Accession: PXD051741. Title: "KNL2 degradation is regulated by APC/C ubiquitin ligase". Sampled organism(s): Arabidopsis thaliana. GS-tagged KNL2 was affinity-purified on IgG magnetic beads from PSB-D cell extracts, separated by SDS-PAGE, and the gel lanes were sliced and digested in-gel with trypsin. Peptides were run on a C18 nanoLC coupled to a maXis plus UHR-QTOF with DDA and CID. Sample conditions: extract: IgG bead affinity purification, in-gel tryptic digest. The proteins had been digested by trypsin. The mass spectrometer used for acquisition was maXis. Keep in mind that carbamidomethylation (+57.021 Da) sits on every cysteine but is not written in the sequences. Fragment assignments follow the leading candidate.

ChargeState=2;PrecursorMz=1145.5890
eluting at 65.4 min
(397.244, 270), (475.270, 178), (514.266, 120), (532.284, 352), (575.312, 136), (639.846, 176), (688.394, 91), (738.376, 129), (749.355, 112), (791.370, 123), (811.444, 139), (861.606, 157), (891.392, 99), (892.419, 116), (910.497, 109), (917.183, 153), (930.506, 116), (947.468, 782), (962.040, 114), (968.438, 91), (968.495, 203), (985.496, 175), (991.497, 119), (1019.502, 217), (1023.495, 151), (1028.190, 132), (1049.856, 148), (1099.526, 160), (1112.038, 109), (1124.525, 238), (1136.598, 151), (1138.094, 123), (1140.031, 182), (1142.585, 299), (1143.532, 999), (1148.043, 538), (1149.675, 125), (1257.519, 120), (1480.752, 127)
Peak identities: 397.244 -> b4, 514.266 -> internal PPGYV, 575.312 -> y5, 688.394 -> y6, 811.444 -> b8, 910.497 -> b9, 930.506 -> y9, 947.468 -> y18++, 1019.502 -> y20++, 1136.598 -> parent-H2O++, 1142.585 -> y11-H2O
Putative peptide: [Delta:H(2)C(2)]-LIGSPPGYVGYTEGGQLTEAVR, 40% or other, 60%